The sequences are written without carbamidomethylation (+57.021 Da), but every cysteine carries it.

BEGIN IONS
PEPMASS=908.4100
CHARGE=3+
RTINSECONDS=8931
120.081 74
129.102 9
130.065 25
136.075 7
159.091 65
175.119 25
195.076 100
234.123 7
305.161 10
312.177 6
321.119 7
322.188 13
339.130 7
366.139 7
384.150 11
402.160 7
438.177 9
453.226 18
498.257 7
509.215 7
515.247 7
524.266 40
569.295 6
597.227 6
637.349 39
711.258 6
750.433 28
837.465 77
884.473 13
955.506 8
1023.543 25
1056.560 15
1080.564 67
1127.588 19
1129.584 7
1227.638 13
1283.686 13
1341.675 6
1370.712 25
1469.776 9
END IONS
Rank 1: EGTNPDNGFTSFDNFGWSLLAMFR
Confidence in the match: high, 99%
Mods: none; Calculated mass: 2722.2122 Da; Precursor error: -1.5 ppm; Cleavages seen: 12 of 23; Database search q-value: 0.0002; Protein match: Sodium channel protein type 7 subunit alpha (Scn7a, B1AYL1); Location: 326-349; Species: Mus musculus; Measured neutral mass: 2722.208 Da; Order taken from the database: E1-N4, P5-D13
Assigned peaks:
120.081  Imm-F
159.091  Imm-W
175.119  y1
305.161  y2-NH3
322.188  y2
384.150  b4-H2O
402.160  b4
453.226  y3
524.266  y4
637.349  y5
711.258  b7-NH3
750.433  y6
837.465  y7
1023.543  y8
1080.564  y9
1227.638  y10
1341.675  y11

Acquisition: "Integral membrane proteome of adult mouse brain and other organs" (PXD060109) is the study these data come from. The biological material was derived from Mus musculus. Experimental condition: genotype: wild type; material: lung; extract: integral membrane fraction (carbonate-extracted); time: adult. Protease for the digest: trypsin.